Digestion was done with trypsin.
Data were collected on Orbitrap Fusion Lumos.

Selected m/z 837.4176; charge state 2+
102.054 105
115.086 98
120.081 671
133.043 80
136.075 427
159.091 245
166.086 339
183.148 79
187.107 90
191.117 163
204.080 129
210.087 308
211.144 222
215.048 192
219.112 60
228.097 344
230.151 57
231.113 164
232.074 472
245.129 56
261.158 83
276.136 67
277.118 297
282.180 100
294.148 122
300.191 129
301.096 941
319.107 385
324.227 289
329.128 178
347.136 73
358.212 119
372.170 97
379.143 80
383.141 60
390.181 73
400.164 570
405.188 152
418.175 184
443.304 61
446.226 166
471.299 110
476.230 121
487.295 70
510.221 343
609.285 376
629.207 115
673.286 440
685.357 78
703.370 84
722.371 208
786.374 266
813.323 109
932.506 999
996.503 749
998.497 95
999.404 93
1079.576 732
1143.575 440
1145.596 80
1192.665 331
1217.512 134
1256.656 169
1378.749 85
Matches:
1. AC(cam)SVIFPLIYSEM(ox)K (prob. 0.99)
Mods: carbamidomethylation on C2 and oxidation on M13
Elemental formula: C76H120N16O22S2
Calculated monoisotopic mass: 1672.8205 Da
Precursor mass error: +0.1 ppm
Intensity explained: 76%
Stretches of unproven order: A1-C2, P7-L8, S11-E12, M13-K14
Fragment assignments: 102.054: imm. E | 120.081: imm. F | 133.043: imm. C(cam) | 136.075: imm. Y | 183.148: PL-CO internal | 187.107: SV internal | 204.080: a2 | 211.144: PL internal | 230.151: y2-CH4SO | 232.074: b2 | 245.129: FP internal | 261.158: IF internal | 276.136: y2-H2O | 282.180: SVI-H2O internal | 294.148: y2 | 300.191: SVI internal | 301.096: b3-H2O | 319.107: b3 | 324.227: PLI internal | 329.128: C(cam)SV-H2O internal | 347.136: C(cam)SV internal | 358.212: IFP internal | 390.181: a4 | 400.164: b4-H2O | 418.175: b4 | 446.226: y4-CH4SO | 471.299: IFPL internal | 487.295: PLIY internal | 510.221: y4 | 609.285: y5-CH4SO | 673.286: y5 | 703.370: PLIYSE internal | 722.371: y6-CH4SO | 786.374: y6 | 932.506: y8-CH4SO | 996.503: y8 | 1079.576: y9-CH4SO | 1143.575: y9 | 1192.665: y10-CH4SO | 1256.656: y10